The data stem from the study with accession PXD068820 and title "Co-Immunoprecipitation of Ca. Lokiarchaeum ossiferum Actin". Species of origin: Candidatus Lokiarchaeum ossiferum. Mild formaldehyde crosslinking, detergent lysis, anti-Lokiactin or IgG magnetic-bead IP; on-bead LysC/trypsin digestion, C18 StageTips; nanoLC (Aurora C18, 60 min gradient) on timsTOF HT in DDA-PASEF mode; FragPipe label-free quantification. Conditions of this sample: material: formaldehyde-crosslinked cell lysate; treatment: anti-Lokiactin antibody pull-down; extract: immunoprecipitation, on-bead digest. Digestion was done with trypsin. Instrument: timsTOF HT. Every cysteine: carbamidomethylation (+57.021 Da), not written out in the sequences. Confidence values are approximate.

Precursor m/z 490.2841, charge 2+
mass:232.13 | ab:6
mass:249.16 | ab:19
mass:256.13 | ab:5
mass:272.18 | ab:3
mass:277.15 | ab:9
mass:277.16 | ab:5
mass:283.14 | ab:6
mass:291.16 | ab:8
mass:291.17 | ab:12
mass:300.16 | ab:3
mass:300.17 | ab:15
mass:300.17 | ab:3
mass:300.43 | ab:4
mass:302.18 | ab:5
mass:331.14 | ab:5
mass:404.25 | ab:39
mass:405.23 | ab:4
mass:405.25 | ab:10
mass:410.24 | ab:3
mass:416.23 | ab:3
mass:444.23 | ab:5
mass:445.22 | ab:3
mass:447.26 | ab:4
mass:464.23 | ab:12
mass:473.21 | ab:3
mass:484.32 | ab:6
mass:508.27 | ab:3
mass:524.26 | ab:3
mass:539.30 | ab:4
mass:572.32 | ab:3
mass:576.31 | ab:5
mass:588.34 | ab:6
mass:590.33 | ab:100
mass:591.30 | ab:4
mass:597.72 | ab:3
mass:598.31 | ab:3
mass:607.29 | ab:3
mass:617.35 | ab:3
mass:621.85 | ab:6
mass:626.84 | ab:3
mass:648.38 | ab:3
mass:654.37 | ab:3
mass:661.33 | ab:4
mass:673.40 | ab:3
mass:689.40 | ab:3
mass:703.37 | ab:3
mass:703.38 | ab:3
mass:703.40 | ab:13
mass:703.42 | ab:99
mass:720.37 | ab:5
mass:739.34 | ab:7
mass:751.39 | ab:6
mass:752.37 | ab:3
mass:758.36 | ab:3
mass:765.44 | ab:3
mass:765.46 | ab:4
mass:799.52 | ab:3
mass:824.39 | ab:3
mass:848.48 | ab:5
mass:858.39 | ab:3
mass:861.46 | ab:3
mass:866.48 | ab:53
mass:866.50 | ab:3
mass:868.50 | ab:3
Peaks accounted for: y3 at 291.17, y4 at 404.25, y5 at 590.33, y6 at 703.42, y7 at 866.48, b2 at 277.16, b5 at 689.40, y5-H2O at 572.32
Possible peptides:
  IYIWLGSK, confident, 99%
Mods: none; Formula: C49H74N10O11; Calculated mass: 978.5539 Da; Cleavages seen: 5 of 7; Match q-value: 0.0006; Source protein: Gelsolin-like domain-containing protein (NEF87_002567, A0ABY6HV93); Organism: Candidatus Lokiarchaeum; Observed mass: 978.554 Da